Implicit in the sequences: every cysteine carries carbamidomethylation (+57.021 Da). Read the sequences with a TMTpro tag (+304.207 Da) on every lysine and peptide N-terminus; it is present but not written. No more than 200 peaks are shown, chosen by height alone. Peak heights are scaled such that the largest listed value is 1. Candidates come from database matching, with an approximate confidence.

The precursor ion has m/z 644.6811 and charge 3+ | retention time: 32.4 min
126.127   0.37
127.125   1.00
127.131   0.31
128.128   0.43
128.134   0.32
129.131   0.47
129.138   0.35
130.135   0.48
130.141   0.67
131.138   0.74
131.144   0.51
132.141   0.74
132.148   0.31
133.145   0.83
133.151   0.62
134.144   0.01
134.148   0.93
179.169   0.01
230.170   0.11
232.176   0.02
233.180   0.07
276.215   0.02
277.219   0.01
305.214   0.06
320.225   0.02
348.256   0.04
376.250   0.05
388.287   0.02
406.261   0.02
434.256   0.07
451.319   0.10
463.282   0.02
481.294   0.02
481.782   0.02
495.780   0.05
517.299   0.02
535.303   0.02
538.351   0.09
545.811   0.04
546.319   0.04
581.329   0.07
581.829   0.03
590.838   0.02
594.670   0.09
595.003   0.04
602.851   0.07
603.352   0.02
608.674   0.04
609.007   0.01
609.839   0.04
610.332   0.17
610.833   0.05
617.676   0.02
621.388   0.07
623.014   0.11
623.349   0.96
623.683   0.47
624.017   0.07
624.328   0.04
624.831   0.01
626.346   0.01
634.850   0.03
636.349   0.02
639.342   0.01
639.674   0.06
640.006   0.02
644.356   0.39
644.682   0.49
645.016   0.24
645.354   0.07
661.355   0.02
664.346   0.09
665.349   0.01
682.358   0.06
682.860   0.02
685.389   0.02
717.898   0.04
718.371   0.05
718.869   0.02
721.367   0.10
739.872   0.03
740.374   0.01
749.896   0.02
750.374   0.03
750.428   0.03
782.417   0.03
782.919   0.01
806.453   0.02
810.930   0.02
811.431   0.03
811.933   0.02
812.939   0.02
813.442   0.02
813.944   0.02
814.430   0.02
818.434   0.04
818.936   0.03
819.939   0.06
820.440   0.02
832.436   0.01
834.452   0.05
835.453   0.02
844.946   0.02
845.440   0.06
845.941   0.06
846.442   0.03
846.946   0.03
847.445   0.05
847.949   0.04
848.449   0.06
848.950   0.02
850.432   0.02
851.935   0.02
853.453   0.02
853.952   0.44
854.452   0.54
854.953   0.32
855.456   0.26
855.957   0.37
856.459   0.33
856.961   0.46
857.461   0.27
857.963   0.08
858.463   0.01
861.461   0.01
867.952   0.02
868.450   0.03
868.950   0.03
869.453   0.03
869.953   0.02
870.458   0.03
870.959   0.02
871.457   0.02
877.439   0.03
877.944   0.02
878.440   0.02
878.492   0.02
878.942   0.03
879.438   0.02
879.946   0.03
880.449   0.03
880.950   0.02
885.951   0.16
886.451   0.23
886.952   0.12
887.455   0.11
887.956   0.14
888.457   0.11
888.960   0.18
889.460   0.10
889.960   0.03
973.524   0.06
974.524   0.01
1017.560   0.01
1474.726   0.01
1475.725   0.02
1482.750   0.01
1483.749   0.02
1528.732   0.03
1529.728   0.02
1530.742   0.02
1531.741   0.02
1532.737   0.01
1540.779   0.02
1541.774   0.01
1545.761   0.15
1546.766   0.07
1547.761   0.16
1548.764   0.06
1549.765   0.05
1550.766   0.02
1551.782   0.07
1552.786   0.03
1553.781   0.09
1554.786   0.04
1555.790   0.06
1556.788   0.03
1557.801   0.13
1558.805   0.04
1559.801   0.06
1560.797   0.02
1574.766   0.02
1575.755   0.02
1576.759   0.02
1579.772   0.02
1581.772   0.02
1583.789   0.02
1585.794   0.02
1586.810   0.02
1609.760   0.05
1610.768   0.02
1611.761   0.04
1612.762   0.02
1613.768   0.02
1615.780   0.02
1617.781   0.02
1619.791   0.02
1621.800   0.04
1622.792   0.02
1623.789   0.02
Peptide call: ETEGLRQEM[+15.9949]SK (confidence 0.90)
Chemical formula: C68[13C]14H140N18[15N]4O28S
Calculated mass: 1931.0279 Da
Precursor mass error: -3.3 ppm
Cleavages seen: 10 of 10
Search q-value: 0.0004
From protein: Apolipoprotein A-I (APOA1, P02647)
Position in protein: 102-112
Protein's organism: Homo sapiens
Measured neutral mass: 1931.021 Da
Fragment assignments: reporter at 126.127; reporter at 127.125; reporter at 127.131; reporter at 128.128; reporter at 128.134; reporter at 129.131; reporter at 129.138; reporter at 130.135; reporter at 130.141; reporter at 131.138; reporter at 131.144; reporter at 132.141; reporter at 132.148; reporter at 133.145; reporter at 133.151; reporter at 134.144; reporter at 134.148; whole tag at 305.214; a1 at 406.261; b1 at 434.256; y1 at 451.319; b6²⁺ at 495.780; b2 at 535.303; y2 at 538.351; y8-CH4SO²⁺ at 602.851; y8-CH4SO²⁺ iso1 at 603.352; y3-CH4SO at 621.388; p-CH4SO³⁺ at 623.349; p-CH4SO³⁺ iso1 at 623.683; p-CH4SO³⁺ iso2 at 624.017; b8²⁺ at 624.328; b8²⁺ iso1 at 624.831; y8²⁺ at 634.850; a3 at 636.349; p³⁺ at 644.682; p³⁺ iso1 at 645.016; p³⁺ iso2 at 645.354; b3 at 664.346; b3 iso1 at 665.349; y3 at 685.389; y10-CH4SO²⁺ at 717.898; b4 at 721.367; y10²⁺ at 749.896; y4-CH4SO at 750.428; a5 at 806.453; y4 at 814.430; b5 at 834.452; b5 iso1 at 835.453; y5-CH4SO at 878.492; b6-NH3 at 973.524; b6-NH3 iso1 at 974.524

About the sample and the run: The sample originates from Homo sapiens. Cleaved with trypsin. Precursors were fragmented using HCD; instrument: Orbitrap Exploris 480.